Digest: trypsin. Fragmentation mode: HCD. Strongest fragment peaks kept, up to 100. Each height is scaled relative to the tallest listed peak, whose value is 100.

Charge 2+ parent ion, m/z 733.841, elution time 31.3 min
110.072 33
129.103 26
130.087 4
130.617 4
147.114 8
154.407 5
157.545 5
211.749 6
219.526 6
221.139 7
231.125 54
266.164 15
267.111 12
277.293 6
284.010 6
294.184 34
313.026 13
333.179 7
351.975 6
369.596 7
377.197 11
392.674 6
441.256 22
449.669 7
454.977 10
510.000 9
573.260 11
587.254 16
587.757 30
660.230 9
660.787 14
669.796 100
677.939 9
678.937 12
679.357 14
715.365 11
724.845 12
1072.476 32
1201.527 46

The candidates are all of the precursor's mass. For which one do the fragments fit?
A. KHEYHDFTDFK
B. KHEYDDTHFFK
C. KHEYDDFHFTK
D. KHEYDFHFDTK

B, sequence KHEYDDTHFFK. b and y ions matched to peaks: 8 for A, 10 for B, 7 for C and 6 for D.

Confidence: confident
Interpreted peaks: 110.07 is Imm-H; 129.10 is y1-H2O; 130.09 is y1-NH3; 147.11 is y1; 266.16 is b2; 267.11 is internal HE; 294.18 is y2; 377.20 is b3-H2O; 441.26 is y3; 587.25 is b9^2; 660.79 is b10^2; 669.80 is y10^2; 679.36 is y5; 724.85 is prec-H2O^2; 1072.48 is y8; 1201.53 is y9